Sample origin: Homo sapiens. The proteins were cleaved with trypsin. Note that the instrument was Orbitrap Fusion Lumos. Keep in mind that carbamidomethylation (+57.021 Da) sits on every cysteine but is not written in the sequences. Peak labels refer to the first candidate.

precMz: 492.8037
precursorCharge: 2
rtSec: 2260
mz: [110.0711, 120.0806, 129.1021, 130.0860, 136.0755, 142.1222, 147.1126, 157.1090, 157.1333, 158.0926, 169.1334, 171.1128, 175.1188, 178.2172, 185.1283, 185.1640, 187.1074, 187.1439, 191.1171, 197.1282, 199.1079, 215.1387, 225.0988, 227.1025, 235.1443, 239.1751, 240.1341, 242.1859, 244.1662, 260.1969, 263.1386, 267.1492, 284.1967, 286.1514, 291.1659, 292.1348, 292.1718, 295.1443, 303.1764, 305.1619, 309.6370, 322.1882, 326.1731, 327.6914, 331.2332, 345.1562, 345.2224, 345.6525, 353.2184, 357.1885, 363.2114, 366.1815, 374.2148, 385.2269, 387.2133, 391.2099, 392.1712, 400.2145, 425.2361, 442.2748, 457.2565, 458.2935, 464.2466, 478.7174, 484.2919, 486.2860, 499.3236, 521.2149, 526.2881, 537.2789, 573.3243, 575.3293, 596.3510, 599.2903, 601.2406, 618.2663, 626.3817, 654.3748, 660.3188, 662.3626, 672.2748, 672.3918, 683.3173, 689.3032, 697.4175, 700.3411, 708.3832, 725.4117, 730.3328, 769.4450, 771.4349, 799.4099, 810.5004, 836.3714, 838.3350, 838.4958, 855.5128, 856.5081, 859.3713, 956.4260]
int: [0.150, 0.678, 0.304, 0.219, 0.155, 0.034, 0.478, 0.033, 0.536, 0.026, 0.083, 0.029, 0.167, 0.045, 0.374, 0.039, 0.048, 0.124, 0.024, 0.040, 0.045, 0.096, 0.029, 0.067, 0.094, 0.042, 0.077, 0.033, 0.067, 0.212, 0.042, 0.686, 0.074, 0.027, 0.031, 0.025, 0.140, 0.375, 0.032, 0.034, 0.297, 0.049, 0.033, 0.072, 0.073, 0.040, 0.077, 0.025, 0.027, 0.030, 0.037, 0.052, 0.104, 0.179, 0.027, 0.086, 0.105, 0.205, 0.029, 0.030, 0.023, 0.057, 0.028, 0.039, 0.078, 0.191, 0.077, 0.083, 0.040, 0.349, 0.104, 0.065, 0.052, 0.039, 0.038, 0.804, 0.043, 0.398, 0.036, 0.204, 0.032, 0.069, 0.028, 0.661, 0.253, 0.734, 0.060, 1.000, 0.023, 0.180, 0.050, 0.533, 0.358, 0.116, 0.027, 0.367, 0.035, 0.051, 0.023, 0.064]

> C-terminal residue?
Lysine, i.e. K.

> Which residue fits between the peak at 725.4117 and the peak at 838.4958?
Gap 113.0841: leucine or isoleucine (L/I), residue mass 113.0841.

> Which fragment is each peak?
725.41 is b(7), 147.11 is y(1), 654.37 is b(6), 838.50 is b(8), 810.50 is a(8), 129.10 is y(1)-H2O, 697.42 is a(7), 130.09 is y(1)-NH3, 260.20 is y(2), 486.29 is b(4), 292.17 is b(5)²⁺, 484.29 is prec-NH3²⁺, 240.13 is int. PAA, 499.32 is y(5), 331.23 is y(3), 327.69 is b(6)²⁺, 708.38 is b(7)-NH3, 458.29 is a(4), 626.38 is a(6), 363.21 is b(7)²⁺, 242.19 is y(2)-H2O, 353.22 is int. PAAL, 387.21 is b(3)

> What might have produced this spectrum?
RMVVPAALK
Chance of being right: 0.99
Another precursor seems to contribute: FFAPECGR [z=2] - 175.12 is y(1), 295.14 is b(2), 366.18 is b(3), 392.17 is y(3), 521.21 is y(4), 618.27 is y(5), 689.30 is y(6), 836.37 is y(7)